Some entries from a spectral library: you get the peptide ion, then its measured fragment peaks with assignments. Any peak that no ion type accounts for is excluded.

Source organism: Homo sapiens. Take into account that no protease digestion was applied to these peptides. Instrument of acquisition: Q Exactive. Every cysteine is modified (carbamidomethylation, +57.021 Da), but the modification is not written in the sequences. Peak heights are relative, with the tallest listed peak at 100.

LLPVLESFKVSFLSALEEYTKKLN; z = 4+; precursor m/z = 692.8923
102.055/3 [imm. E]
120.080/9 [imm. F]
133.061/2 [y1]
136.075/3 [imm. Y]
169.133/15 [PV-CO internal]
197.128/11 [PV internal]
199.180/23 [a2]
227.175/7 [b2]
230.149/1 [TK internal]
243.134/3 [LE internal]
310.211/3 [LPV internal]
374.239/3 [y3]
439.251/3 [PVLE internal]
502.334/2 [y4]
603.382/3 [y5]
636.349/2 [y22^4]
673.354/3 [PVLESF internal]
766.439/5 [y6]
895.486/6 [y7]
935.503/2 [y16^2]
1007.511/2 [y8-NH3]
1024.527/6 [y8]
1137.604/5 [y9]
1208.639/4 [y10]
1295.680/8 [y11]
1408.767/3 [y12]
1555.820/2 [y13]
1642.857/8 [y14]
1741.927/5 [y15]
2233.165/6 [y19]
2329.212/4 [y20-NH3]
2346.248/39 [y20]
2445.308/10 [y21]
2524.345/4 [y22-H2O]
2525.354/8 [y22-NH3]
2542.371/100 [y22]
Reliability: very high